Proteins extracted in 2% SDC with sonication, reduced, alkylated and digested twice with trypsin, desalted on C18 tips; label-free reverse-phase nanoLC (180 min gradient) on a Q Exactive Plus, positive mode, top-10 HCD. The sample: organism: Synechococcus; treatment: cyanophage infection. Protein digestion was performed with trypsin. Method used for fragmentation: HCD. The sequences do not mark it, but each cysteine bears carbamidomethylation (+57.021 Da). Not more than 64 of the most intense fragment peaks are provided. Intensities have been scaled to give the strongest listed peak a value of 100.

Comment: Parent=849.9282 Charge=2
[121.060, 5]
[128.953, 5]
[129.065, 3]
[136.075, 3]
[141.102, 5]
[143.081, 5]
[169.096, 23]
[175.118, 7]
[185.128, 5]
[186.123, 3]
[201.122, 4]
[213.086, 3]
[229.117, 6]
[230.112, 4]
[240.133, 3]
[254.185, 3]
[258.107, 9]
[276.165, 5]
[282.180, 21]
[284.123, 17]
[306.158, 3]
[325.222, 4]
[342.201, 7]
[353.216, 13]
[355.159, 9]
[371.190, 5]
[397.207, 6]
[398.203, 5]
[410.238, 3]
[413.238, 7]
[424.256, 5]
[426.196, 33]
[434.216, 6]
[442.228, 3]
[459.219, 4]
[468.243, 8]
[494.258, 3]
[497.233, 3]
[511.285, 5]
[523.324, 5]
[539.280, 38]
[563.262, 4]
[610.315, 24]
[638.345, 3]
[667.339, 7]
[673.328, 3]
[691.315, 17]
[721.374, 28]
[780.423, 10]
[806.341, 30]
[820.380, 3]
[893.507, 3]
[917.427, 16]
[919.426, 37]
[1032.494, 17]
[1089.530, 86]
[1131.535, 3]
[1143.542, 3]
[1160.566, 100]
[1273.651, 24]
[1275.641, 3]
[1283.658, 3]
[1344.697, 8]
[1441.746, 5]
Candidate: AADPAIAGLIDQEQMR
Estimated confidence: 0.99
Not ruled out: none
PTMs: none | Explained intensity: 84% | Cleavages seen: 14 of 15 | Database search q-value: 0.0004 | Neutral mass: 1697.842 Da | Order taken from the database: none
Fragment matches:
[121.060, 5] none
[128.953, 5] none
[129.065, 3] AG internal
[136.075, 3] none
[141.102, 5] PA-CO internal
[143.081, 5] b(2)
[169.096, 23] PA internal
[175.118, 7] y(1)
[185.128, 5] AI internal
[186.123, 3] none
[201.122, 4] ID-CO internal
[213.086, 3] DP internal
[229.117, 6] ID internal
[230.112, 4] a(3)
[240.133, 3] none
[254.185, 3] none
[258.107, 9] b(3)
[276.165, 5] none
[282.180, 21] PAI internal
[284.123, 17] ADP internal
[306.158, 3] y(2)
[325.222, 4] none
[342.201, 7] LID internal
[353.216, 13] PAIA internal
[355.159, 9] b(4)
[371.190, 5] none
[397.207, 6] DPAI internal
[398.203, 5] a(5)
[410.238, 3] PAIAG internal
[413.238, 7] none
[424.256, 5] none
[426.196, 33] b(5)
[434.216, 6] y(3)
[442.228, 3] none
[459.219, 4] none
[468.243, 8] none
[494.258, 3] none
[497.233, 3] none
[511.285, 5] a(6)
[523.324, 5] PAIAGL internal
[539.280, 38] b(6)
[563.262, 4] y(4)
[610.315, 24] b(7)
[638.345, 3] none
[667.339, 7] b(8)
[673.328, 3] none
[691.315, 17] y(5)
[721.374, 28] y(13)++
[780.423, 10] b(9)
[806.341, 30] y(6)
[820.380, 3] none
[893.507, 3] b(10)
[917.427, 16] none
[919.426, 37] y(7)
[1032.494, 17] none
[1089.530, 86] y(9)
[1131.535, 3] none
[1143.542, 3] y(10)-NH3
[1160.566, 100] y(10)
[1273.651, 24] y(11)
[1275.641, 3] none
[1283.658, 3] none
[1344.697, 8] y(12)
[1441.746, 5] y(13)